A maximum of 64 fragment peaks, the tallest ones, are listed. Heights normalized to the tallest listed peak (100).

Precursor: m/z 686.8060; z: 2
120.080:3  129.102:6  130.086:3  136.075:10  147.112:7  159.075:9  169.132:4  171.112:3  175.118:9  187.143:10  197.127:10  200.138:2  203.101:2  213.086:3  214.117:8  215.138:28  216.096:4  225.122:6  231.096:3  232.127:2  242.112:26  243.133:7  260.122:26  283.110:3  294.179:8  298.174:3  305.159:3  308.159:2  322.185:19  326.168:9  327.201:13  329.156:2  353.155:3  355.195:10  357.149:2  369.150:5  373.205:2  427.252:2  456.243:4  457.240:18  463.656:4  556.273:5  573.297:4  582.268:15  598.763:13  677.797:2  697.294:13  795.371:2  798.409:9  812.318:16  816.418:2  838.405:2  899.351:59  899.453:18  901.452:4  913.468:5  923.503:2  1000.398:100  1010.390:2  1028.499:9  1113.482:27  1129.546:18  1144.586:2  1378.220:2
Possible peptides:
  TGTLTSDDMEFR, 99%
Modifications: none; Monoisotopic mass: 1371.5976 Da; Precursor error: -0.1 ppm; Bonds covered: 9 of 11; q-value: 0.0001; Measured neutral mass: 1371.597 Da; Order not fixed by the main ion series: T1-G2, M9-E10
Peak labels: 1000.40 = y8; 899.35 = y7; 215.14 = internal-TL; 1113.48 = y9; 242.11 = b3-18; 260.12 = b3; 322.19 = y2; 812.32 = y6; 582.27 = y4; 598.76 = y10-18^2+; 697.29 = y5; 355.20 = b4-18; 187.14 = internal-TL-28; 197.13 = internal-TL-18; 175.12 = y1; 159.08 = b2; 456.24 = b5-18; 120.08 = F immonium; 305.16 = y2-17; 232.13 = a3; 677.80 = precursor-18^2+; 373.21 = b4

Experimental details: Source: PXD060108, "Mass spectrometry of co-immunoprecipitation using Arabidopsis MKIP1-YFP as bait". Source organism: Arabidopsis thaliana. Experimental condition: strain: Col-0; extract: anti-YFP co-immunoprecipitate. The peptides result from digestion with trypsin. Spectrometer: Q Exactive. Where isotope peaks gave a fragment's charge, it was converted to its singly charged m/z.